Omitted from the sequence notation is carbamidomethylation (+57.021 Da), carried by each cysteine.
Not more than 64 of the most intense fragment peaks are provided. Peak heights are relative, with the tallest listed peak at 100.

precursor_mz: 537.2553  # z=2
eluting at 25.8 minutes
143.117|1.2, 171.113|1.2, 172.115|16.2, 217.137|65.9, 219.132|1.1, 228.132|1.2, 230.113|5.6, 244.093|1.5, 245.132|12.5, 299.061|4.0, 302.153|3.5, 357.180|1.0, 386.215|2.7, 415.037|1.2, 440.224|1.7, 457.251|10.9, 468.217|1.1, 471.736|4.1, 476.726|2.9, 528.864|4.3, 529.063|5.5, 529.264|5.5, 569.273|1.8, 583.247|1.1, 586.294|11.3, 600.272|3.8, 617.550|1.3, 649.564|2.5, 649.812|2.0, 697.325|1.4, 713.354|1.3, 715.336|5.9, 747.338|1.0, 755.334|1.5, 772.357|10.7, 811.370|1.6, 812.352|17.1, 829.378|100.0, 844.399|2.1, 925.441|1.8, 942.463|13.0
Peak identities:
- y2 +PN, 230.113
- y3 +R, 386.215
- y4 +A, 457.251
- y5 +E, 586.294
- y6 +E, 715.336
- y7 +G, 772.357
- y8 +G, 829.378
- y9 +L, 942.463
- y9²⁺, 471.736
- b2 +ML, 245.132
- b3 +G, 302.153
- b8, 844.399
- y4-NH3, 440.224
- y5-NH3, 569.273
- y6-H2O, 697.325
- y7-NH3, 755.334
- y8-H2O, 811.370
- y8-NH3, 812.352
- y9-NH3, 925.441
- a2, 217.137
- int. LG-CO, 143.117
- int. LG, 171.113
- int. LGG, 228.132
- int. GGE, 244.093
Top hit: MLGGEEARPN (firm, 99%)
Chemical formula: C43H72N14O16S | Calculated monoisotopic mass: 1072.4971 Da | Precursor mass error: -1.0 ppm | Explained intensity: 83% | Bond coverage: 8 of 9 | Protein: Chymotrypsin-like elastase family member 2B (CELA2B, P08218) | Location: 29-38

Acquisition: Origin (species): Homo sapiens. Fragmentation mode: HCD.